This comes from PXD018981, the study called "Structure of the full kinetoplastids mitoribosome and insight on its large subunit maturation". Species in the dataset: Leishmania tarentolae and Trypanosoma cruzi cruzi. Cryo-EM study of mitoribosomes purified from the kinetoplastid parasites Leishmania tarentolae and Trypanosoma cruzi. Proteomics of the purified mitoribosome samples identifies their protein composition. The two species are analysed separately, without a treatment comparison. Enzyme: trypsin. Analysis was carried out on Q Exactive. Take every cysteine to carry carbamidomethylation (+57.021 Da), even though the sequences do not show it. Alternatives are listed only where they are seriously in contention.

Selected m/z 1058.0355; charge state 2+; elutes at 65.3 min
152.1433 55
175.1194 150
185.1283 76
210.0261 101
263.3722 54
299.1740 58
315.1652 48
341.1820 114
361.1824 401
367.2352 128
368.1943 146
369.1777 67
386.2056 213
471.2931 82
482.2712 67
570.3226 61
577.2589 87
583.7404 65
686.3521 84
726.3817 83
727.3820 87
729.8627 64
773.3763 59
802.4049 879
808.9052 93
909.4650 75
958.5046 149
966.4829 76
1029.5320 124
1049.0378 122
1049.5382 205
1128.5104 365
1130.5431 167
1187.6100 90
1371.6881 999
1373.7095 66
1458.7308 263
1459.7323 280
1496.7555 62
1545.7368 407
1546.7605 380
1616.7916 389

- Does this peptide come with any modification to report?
  No.

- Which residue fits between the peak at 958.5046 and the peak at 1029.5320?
  The spacing of 71.0274 matches alanine (A), whose residue mass is 71.0371.

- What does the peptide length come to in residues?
  A total of 22 residues.

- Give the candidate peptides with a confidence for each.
  - LANSLASSPSGTAGVPKTDGER (99%)

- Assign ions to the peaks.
  1371.69 = y14+, 802.40 = y7+, 1545.74 = y16+, 361.18 = y3+, 1616.79 = y17+, 1459.73 = y15+ isotope, 1458.73 = y15+, 386.21 = b4+, 1049.54 = prec-NH3++, 175.12 = y1+, 958.50 = y9+, 368.19 = b4-H2O+, 1029.53 = y10+, 1049.04 = prec-H2O++, 808.91 = y17++, 1187.61 = y12+, 577.26 = y5+, 686.35 = y14++, 726.38 = b8-H2O+, 185.13 = b2+, 369.18 = b4-NH3+, 729.86 = y15++, 570.32 = b6+, 773.38 = y16++, 299.17 = b3+, 315.17 = int. NSL

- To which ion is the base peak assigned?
  The peak at m/z 1371.6881 belongs to y14+, i.e. the last 14 residues (PSGTAGVPKTDGER), charge 1+.

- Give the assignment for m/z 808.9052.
  m/z 808.9052 is assigned as y17++, that is, the last 17 residues (ASSPSGTAGVPKTDGER), charge 2+.